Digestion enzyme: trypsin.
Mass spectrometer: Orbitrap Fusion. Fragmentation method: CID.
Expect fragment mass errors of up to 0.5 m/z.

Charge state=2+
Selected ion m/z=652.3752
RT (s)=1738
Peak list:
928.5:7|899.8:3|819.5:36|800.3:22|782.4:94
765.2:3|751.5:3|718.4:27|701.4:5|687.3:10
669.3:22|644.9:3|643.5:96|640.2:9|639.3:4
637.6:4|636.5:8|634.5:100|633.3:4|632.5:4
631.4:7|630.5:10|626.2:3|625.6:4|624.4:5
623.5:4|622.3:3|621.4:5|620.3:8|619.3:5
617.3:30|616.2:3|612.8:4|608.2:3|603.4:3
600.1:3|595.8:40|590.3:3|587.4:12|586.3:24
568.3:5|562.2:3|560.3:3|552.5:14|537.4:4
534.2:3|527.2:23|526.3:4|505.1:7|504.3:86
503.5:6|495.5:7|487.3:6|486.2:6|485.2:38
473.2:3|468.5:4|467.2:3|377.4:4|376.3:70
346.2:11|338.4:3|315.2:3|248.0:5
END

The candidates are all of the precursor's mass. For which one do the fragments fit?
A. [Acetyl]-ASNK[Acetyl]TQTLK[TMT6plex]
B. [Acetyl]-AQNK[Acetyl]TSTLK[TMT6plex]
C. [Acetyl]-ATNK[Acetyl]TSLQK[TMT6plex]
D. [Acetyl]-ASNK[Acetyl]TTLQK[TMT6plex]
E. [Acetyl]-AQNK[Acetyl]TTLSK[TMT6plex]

Final answer: D, [Acetyl]-ASNK[Acetyl]TTLQK[TMT6plex].

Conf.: 99%
Ion assignments:
mz,ion
376.3,y1
504.3,y2
617.3,y3
718.4,y4
819.5,y5
552.5,y7²⁺
595.8,y8²⁺
315.2,b3
485.2,b4
586.3,b5
687.3,b6
800.3,b7
928.5,b8
487.3,y2-NH3
701.4,y4-NH3
467.2,b4-H2O
568.3,b5-H2O
669.3,b6-H2O
782.4,b7-H2O
643.5,p-H2O²⁺
377.4,y1 M+1
505.1,y2 M+1
587.4,b5 M+1